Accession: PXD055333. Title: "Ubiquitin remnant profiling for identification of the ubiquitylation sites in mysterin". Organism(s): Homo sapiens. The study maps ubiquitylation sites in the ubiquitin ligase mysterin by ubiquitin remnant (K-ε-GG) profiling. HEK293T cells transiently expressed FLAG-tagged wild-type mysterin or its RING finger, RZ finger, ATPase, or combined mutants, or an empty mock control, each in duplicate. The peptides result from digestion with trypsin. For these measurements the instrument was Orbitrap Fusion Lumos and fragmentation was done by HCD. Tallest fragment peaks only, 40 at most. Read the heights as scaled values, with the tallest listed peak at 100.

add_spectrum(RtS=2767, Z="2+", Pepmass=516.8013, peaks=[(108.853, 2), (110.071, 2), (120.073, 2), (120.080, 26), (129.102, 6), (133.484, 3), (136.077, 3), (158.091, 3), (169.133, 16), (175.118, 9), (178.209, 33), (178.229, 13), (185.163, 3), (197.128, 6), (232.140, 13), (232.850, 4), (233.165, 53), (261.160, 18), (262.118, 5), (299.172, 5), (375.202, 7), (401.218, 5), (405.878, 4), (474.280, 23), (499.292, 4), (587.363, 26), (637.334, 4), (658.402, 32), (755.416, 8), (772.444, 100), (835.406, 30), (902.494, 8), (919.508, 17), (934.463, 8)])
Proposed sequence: LFNALK[GG]GR
Certainty: likely
Could also be: LFNAIK[GG]GR - unlikely
Mass alone cannot separate the I and L versions.
Observed mass: 1031.588 Da
Assigned peaks (first sequence): 772.444 -> y_6+, 233.165 -> a_2+, 658.402 -> y_5+, 120.080 -> imm. F, 587.363 -> y_4+, 474.280 -> y_3+, 261.160 -> b_2+, 919.508 -> y_7+, 232.140 -> y_2+, 175.118 -> y_1+, 755.416 -> y_6-NH3+, 902.494 -> y_7-NH3+, 375.202 -> b_3+, 262.118 -> int(FN), 299.172 -> int(NAL), 158.091 -> y_1-NH3+